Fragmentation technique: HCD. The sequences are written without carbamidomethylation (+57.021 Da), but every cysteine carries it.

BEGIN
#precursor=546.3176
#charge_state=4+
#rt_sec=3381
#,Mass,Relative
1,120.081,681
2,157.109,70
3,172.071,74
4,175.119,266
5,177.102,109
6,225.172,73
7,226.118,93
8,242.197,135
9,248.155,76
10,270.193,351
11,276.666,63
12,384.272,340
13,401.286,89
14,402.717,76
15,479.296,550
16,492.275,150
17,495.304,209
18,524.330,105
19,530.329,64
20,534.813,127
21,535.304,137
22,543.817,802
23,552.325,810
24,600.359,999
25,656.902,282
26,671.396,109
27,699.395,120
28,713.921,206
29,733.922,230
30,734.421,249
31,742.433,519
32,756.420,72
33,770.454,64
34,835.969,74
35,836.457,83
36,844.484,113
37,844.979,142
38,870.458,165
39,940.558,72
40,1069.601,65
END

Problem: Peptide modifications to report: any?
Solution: No.

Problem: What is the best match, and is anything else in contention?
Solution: RIPQGFGNLLEGLTREILR
How sure: confident

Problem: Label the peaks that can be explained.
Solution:
m/z 120.081: imm(F)
m/z 157.109: y1-H2O
m/z 172.071: int. GN
m/z 175.119: y1
m/z 226.118: int. PQ
m/z 242.197: a2
m/z 248.155: b4^2+
m/z 270.193: b2
m/z 276.666: b5^2+
m/z 401.286: y3
m/z 479.296: y8^2+
m/z 492.275: b9^2+
m/z 495.304: b4
m/z 524.330: a5
m/z 530.329: y4
m/z 534.813: y9-H2O^2+
m/z 535.304: b5-NH3
m/z 543.817: y9^2+
m/z 552.325: b5
m/z 600.359: y10^2+
m/z 656.902: y11^2+
m/z 671.396: a6
m/z 699.395: b6
m/z 713.921: y12^2+
m/z 733.922: y13-NH3^2+
m/z 734.421: y13-NH3^2+ 13C
m/z 742.433: y13^2+
m/z 756.420: b7
m/z 770.454: y6-NH3
m/z 835.969: y15-NH3^2+
m/z 844.484: y15^2+
m/z 844.979: y15^2+ 13C
m/z 870.458: b8
m/z 940.558: y8-NH3
m/z 1069.601: y9-NH3

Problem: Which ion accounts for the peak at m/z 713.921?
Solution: Peak at m/z 713.921, assigned y12^2+: the last 12 residues (NLLEGLTREILR), charge 2+.

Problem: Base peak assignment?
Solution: At m/z 600.359: y10^2+, corresponding to the last 10 residues (LEGLTREILR), charge 2+.

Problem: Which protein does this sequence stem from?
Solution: Sperm surface protein Sp17 (SPA17, Q15506), residues 11 to 29.